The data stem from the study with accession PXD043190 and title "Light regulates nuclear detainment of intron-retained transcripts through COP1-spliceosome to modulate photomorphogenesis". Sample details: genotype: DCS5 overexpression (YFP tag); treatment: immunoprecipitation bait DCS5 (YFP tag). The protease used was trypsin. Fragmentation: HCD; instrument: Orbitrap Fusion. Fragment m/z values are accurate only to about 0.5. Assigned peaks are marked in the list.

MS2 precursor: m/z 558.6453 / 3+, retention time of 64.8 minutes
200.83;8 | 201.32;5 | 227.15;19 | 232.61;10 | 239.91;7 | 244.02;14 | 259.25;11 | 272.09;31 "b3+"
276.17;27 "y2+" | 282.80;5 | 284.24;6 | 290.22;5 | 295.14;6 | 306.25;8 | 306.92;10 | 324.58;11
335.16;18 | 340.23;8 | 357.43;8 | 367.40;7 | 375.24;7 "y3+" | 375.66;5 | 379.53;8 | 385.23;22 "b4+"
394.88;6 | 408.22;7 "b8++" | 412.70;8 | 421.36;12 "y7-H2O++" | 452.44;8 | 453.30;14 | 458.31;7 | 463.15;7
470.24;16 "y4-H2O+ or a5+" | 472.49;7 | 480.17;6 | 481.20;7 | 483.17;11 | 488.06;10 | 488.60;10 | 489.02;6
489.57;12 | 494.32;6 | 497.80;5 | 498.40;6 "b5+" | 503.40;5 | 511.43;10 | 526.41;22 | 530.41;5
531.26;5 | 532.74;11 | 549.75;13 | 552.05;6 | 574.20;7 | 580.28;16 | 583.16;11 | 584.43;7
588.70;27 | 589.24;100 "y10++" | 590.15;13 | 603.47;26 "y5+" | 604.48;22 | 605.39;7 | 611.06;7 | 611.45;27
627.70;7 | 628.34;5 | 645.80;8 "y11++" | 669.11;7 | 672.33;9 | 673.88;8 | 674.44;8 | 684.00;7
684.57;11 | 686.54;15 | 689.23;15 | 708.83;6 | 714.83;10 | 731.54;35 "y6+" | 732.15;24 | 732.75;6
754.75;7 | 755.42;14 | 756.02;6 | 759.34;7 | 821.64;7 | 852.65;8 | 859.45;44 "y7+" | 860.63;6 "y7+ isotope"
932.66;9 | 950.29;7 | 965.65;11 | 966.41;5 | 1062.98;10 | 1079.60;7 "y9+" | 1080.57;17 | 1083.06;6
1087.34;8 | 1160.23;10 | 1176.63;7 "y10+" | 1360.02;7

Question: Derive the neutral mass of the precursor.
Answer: 1672.914 Da [(m/z − 1.00728) × 3].

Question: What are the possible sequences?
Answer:
- TGLLLPGYQQDLVTR | 99%

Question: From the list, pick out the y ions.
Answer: y2, y3, y5, y6, y7, y9, y10 and y11.